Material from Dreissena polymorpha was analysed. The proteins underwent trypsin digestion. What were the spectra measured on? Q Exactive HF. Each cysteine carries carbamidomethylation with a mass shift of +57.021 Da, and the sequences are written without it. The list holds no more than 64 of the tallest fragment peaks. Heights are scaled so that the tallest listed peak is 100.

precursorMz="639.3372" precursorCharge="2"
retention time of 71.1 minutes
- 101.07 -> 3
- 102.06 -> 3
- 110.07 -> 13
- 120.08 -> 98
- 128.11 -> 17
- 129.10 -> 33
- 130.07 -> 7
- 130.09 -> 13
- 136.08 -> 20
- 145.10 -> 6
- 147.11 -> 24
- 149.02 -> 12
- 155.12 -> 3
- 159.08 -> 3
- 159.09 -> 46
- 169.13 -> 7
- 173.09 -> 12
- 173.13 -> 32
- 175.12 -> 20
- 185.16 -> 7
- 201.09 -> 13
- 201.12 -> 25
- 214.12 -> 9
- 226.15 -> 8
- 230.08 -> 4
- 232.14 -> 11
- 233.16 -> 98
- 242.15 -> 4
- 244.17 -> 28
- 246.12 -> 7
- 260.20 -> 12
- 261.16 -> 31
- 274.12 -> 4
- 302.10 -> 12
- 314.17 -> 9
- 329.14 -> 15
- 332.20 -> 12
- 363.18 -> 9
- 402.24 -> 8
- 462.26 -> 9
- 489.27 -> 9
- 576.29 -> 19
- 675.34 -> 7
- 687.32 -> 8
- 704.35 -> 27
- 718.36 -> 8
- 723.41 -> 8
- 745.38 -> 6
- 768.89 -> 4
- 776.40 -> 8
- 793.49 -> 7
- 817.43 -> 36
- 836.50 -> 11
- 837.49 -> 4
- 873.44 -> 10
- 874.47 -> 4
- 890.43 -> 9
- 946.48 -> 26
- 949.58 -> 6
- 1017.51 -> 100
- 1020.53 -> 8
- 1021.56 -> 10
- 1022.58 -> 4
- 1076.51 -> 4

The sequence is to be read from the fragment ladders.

Precursor (2+) at m/z 639.3372: neutral mass 1276.660 Da.

y ladder, starting at 19.018 for water plus a proton, read from the C-terminus:
y1 175.12: +156.10 = R
y2 232.14: +57.02 = G
y3 363.18: +131.04 = M
y5 576.29: +213.11 = a mass that would fit G + R, or N + V
y6 704.35: +128.06 = Q
y7 817.43: +113.08 = L/I
y8 946.48: +129.05 = E
y9 1017.51: +71.03 = A
Spacing between the final y ion and MH+: 260.16 = a mass that would fit F + L/I

In the b series, reading runs from the N-terminus and begins at a proton (1.007):
b2 261.16: +260.15 = a mass that would fit F + L/I
b3 332.20: +71.04 = A

Sequence with mass gaps: (260.15 Da)AELQ(213.11 Da)MGR. Leu and Ile weigh the same, so both are written L.

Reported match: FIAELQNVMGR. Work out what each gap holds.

FI weighs 260.152, for the gap of 260.15.
NV weighs 213.111, for the gap of 213.11.
Whole peptide: calculated 1276.660 Da, measured 1276.660.

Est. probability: 99%
Assignments:
imm. Q 101.07
imm. E 102.06
imm. F 120.08
internal-AE-CO 173.09
y1 175.12
internal-AE 201.09
internal-NV 214.12
y2 232.14
a2 233.16
internal-LQ 242.15
b2 261.16
internal-IAE 314.17
b3 332.20
y3 363.18
y5 576.29
y6-NH3 687.32
y6 704.35
y7 817.43
y8 946.48
y9 1017.51